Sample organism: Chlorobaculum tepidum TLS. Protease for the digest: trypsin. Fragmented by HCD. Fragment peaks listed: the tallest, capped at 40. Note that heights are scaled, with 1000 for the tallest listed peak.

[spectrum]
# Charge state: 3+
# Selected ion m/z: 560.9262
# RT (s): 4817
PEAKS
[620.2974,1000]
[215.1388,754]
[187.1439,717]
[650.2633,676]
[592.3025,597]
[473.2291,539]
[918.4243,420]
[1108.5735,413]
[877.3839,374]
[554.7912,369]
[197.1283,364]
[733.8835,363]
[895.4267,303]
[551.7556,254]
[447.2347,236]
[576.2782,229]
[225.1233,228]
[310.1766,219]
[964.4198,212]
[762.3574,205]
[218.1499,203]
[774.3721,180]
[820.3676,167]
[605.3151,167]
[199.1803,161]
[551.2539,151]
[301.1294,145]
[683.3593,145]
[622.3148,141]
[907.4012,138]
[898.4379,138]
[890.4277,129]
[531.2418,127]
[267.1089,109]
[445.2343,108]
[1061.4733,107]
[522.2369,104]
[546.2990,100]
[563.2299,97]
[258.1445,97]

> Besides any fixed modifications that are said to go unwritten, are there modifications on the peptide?
Nope.

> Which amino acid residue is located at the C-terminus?
Residue: lysine (K).

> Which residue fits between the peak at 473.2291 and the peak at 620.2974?
That is a gap of 147.0683, so it matches phenylalanine (F) (residue mass 147.0684).

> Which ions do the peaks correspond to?
* 218.1499 = y2
* 563.2299 = y5
* 650.2633 = y6
* 820.3676 = y8
* 907.4012 = y9
* 964.4198 = y10
* 1061.4733 = y11
* 531.2418 = y11(2+)
* 473.2291 = b4
* 620.2974 = b5
* 774.3721 = b7
* 918.4243 = b9
* 522.2369 = y11-H2O(2+)
* 445.2343 = a4
* 592.3025 = a5
* 890.4277 = a9
* 258.1445 = internal-SGI

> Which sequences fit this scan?
RMQGFPGSGISDDDAK
Reliability: firm

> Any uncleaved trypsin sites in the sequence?
Yes: after R1 (1 in all).

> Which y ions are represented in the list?
y2, y5, y6, y8, y9, y10 and y11.